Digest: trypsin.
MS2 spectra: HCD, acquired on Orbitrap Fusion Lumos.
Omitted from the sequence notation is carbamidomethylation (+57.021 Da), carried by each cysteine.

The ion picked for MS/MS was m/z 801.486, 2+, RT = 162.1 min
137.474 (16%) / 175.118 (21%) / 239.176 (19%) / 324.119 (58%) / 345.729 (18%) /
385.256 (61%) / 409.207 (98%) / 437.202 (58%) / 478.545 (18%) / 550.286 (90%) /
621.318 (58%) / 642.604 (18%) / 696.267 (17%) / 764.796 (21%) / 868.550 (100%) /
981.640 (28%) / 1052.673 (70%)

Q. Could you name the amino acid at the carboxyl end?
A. That is arginine (R).

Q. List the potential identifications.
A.
1. [-17.0265]-QPDLLAIGLSIIPIR, 99%

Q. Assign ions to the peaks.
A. y1 175.118 | b3 324.119 | y3 385.256 | a4 409.207 | b4 437.202 | b5 550.286 | b6 621.318 | y8 868.550 | y9 981.640 | y10 1052.673

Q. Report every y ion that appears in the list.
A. y1, y3, y8, y9 and y10.

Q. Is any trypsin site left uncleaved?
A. No.

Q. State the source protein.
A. DNA repair protein complementing XP-C cells homolog (Xpc, P51612), residues 222 to 236.